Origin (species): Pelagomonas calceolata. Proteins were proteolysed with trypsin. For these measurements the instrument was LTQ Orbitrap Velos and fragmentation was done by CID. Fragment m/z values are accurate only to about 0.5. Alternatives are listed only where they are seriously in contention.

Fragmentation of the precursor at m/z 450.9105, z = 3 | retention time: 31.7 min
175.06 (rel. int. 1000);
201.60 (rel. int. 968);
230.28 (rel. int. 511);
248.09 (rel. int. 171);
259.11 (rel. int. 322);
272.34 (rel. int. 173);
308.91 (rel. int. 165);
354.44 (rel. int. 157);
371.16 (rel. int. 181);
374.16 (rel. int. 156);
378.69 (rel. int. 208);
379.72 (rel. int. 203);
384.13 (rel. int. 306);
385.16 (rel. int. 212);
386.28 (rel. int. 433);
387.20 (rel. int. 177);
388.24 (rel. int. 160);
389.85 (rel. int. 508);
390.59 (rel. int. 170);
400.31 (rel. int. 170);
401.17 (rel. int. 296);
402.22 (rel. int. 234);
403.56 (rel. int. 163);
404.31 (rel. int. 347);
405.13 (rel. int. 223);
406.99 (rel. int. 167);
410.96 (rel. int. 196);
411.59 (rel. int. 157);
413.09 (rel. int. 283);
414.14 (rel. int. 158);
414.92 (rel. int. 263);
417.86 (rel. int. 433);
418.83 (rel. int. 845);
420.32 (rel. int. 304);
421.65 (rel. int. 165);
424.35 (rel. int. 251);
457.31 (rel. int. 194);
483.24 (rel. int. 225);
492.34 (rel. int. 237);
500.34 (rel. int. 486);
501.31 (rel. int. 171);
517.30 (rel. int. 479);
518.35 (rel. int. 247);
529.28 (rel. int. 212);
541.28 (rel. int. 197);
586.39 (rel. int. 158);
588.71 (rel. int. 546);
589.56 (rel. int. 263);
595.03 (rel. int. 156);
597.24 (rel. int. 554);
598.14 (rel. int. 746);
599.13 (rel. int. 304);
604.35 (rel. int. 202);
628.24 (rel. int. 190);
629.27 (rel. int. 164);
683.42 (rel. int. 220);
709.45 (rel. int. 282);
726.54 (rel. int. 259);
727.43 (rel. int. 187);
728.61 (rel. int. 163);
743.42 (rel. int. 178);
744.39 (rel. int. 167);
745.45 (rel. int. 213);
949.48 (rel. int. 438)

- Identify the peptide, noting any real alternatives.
  (+229.16)-SSLSTEDARR
Posterior probability: 0.99
Also possible: none

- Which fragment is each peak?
  175.06 [y(1)] | 201.60 [y(3)++] | 259.11 [y(4)++ or b(3)++] | 374.16 [y(6)++] | 386.28 [b(2)-H2O] | 404.31 [b(2)] | 417.86 [y(7)++ or b(6)++] | 517.30 [y(4) or b(3)] | 586.39 [b(4)-H2O] | 588.71 [b(9)++] | 604.35 [b(4)] | 949.48 [b(7)]